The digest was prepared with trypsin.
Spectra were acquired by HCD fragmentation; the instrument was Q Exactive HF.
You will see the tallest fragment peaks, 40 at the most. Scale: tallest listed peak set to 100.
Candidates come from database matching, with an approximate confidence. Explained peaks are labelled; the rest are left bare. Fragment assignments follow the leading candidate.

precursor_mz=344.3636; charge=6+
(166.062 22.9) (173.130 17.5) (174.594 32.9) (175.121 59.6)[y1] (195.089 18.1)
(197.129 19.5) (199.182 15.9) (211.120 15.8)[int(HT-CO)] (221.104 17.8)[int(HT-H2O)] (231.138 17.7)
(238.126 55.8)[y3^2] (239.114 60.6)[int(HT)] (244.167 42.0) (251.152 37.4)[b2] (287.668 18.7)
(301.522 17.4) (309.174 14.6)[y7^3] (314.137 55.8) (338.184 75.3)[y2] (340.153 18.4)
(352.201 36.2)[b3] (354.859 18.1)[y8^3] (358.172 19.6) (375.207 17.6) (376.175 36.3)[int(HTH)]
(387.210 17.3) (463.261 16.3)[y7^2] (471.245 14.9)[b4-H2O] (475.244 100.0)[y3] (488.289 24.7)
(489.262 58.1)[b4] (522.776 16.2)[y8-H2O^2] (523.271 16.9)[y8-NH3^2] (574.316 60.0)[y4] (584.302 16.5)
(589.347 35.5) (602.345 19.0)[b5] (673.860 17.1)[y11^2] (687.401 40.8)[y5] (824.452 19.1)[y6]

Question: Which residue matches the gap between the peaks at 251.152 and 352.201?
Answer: A difference of 101.049 is observed; it matches threonine (T), residue mass 101.048.

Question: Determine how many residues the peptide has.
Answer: Its length is 17 residues.

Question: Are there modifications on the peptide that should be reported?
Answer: Negative.

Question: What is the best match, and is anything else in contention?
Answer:
1) LHTHLIGNIHTHLVHYR (99%)

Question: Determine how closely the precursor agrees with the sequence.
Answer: The expected m/z is 344.3603, making the error +9.6 ppm.

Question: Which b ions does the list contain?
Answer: b2, b3, b4 and b5.

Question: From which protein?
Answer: Diamine oxidase [copper-containing] (AOC1, P19801), residues 501 to 517.